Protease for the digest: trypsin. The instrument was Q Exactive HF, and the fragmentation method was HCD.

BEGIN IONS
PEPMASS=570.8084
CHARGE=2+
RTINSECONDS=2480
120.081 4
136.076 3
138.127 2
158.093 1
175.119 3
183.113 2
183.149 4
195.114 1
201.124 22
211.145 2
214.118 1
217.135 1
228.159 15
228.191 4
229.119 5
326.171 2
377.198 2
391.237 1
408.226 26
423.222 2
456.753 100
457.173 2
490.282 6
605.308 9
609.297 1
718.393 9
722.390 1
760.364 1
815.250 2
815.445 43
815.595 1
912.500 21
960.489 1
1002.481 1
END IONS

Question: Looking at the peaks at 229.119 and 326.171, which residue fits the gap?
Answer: It works out to 97.052, which fits proline (P) (residue mass 97.053).

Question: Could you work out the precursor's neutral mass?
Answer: Result 1139.602 Da; calc: (m/z − 1.00728) × 2.

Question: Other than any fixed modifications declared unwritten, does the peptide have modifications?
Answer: No modifications to list.

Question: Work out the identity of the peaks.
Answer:
mz,ion
175.119,y1 +R
377.198,y3 +AM
490.282,y4 +L
605.308,y5 +D
718.393,y6 +L
815.445,y7 +P
408.226,y7²⁺
912.500,y8 +P
456.753,y8²⁺
229.119,b2 +DL
326.171,b3 +P
423.222,b4 +P
158.093,y1-NH3
201.124,a2
183.149,LP-CO internal
195.114,PP internal
211.145,LP internal

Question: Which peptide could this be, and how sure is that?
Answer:
1) DLPPLDLAMR - confident